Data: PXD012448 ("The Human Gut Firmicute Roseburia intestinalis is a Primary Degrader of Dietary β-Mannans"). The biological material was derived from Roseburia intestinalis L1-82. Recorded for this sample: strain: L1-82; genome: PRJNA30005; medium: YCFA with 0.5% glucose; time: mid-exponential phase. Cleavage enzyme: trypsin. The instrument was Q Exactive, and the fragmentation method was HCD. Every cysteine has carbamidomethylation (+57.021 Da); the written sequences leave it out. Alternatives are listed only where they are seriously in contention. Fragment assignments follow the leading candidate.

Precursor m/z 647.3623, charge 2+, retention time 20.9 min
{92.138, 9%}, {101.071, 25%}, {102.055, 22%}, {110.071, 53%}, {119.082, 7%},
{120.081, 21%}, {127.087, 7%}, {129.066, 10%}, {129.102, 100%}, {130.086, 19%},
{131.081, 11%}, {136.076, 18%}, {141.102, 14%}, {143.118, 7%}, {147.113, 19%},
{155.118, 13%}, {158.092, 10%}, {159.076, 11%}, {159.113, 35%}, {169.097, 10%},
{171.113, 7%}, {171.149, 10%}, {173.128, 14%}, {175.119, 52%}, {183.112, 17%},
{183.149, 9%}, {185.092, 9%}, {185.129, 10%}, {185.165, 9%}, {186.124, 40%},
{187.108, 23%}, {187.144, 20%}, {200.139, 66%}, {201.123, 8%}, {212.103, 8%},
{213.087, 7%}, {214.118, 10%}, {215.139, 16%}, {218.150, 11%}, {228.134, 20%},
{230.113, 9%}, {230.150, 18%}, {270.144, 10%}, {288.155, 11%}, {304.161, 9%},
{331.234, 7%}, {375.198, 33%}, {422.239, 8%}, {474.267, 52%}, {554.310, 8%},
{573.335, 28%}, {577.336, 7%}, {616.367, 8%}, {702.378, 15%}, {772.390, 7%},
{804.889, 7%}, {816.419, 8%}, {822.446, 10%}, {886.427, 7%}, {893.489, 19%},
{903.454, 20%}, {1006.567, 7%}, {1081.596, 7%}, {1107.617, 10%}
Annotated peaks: 175.119 = y1; 159.113 = a2; 187.108 = b2; 102.055 = imm E; 893.489 = y7; 136.076 = imm Y; 288.155 = b3; 158.092 = y1-NH3; 270.144 = b3-H2O; 822.446 = y6; 169.097 = b2-H2O; 1107.617 = y9; 554.310 = y9²⁺; 1006.567 = y8
Plausible peptides:
1. SVTLANELYKR, probability 99%
Intensity explained: 22%
Backbone bonds with an ion: 5 of 10
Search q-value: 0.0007
Species: Roseburia intestinalis